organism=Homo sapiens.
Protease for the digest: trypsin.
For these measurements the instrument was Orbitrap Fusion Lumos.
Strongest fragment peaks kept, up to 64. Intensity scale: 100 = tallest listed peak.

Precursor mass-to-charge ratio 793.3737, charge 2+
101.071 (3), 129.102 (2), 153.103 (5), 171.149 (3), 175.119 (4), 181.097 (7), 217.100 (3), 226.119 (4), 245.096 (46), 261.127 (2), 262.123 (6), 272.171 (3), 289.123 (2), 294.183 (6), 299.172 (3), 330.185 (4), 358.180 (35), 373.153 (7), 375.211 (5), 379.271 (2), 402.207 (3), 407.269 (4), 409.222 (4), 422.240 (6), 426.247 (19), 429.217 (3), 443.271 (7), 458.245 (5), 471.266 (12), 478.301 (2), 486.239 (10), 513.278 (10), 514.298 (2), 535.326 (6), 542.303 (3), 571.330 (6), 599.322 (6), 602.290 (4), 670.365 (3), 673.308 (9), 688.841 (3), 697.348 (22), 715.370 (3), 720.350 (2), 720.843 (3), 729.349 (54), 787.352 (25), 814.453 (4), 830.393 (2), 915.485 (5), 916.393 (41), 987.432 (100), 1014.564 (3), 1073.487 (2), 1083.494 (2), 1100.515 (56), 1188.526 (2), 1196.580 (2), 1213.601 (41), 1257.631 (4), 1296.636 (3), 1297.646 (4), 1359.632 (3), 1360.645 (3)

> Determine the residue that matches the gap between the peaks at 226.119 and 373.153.
Observed difference: 147.034. Matching residue: methionine (M) with oxidation. Residue mass: 147.035.

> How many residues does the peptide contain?
Peptide length = 15 residues.

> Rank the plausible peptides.
GAPM(+15.99)LLAENC(+57.02)SPGPR, very high

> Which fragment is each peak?
y1 175.119, y2 272.171, y4 426.247, y5 513.278, y6 673.308, y7 787.352, y8 916.393, y9 987.432, y10 1100.515, y11 1213.601, y12 1360.645, y13++ 729.349, b3 226.119, b4 373.153, b5 486.239, b6 599.322, b7 670.365, y4-NH3 409.222, y10-NH3 1083.494, y11-NH3 1196.580, y12-CH4SO 1296.636, y13-CH4SO++ 697.348, y13-H2O++ 720.350, b5-CH4SO 422.240, b6-CH4SO 535.326, a2 101.071, a5 458.245, a6 571.330, internal PM(+15.99)-CO 217.100, internal PM(+15.99) 245.096, internal M(+15.99)L 261.127, internal PM(+15.99)L 358.180, internal APM(+15.99)L 429.217, internal PM(+15.99)LL 471.266, internal PM(+15.99)LLA 542.303, y12-CH4SO isotope 1297.646

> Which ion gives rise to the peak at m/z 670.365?
m/z 670.365, ion b7, the first 7 residues (GAPMLLA), charge 1+.